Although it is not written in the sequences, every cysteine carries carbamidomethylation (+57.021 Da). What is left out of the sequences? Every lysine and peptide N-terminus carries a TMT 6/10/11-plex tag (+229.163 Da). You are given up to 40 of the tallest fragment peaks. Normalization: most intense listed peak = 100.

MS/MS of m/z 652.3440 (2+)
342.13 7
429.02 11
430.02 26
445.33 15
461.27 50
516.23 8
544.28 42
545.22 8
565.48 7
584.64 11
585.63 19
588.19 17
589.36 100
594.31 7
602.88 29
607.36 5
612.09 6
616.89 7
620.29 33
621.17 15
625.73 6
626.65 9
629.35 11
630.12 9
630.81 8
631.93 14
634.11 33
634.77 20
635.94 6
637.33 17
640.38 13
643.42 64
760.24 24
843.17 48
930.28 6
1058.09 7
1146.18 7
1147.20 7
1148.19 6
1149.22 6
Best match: GSAVPSDSQAR (0.99)
Modified residues: only the fixed ones; Elemental formula: C50[13C]4H91N16[15N]O20; Cleavages seen: 3 of 10; Protein: Single-stranded DNA-binding protein 4 (SSBP4, Q9BWG4); Residues: 8-18; Observed mass: 1302.673 Da
Identified fragments:
342.13 7 n/a
429.02 11 n/a
430.02 26 n/a
445.33 15 b3
461.27 50 y4
516.23 8 a4
544.28 42 b4
545.22 8 b4 13C
565.48 7 n/a
584.64 11 n/a
585.63 19 n/a
588.19 17 n/a
589.36 100 n/a
594.31 7 n/a
602.88 29 n/a
607.36 5 n/a
612.09 6 n/a
616.89 7 n/a
620.29 33 n/a
621.17 15 n/a
625.73 6 n/a
626.65 9 n/a
629.35 11 n/a
630.12 9 n/a
630.81 8 n/a
631.93 14 n/a
634.11 33 n/a
634.77 20 n/a
635.94 6 n/a
637.33 17 n/a
640.38 13 n/a
643.42 64 precursor-H2O²⁺
760.24 24 y7
843.17 48 b7
930.28 6 n/a
1058.09 7 n/a
1146.18 7 n/a
1147.20 7 n/a
1148.19 6 n/a
1149.22 6 n/a

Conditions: Species of origin: Homo sapiens. The enzyme used for digestion was trypsin. Spectra were acquired by CID fragmentation; the instrument was Orbitrap Fusion. Fragment masses are of low resolution, good to about 0.5 m/z.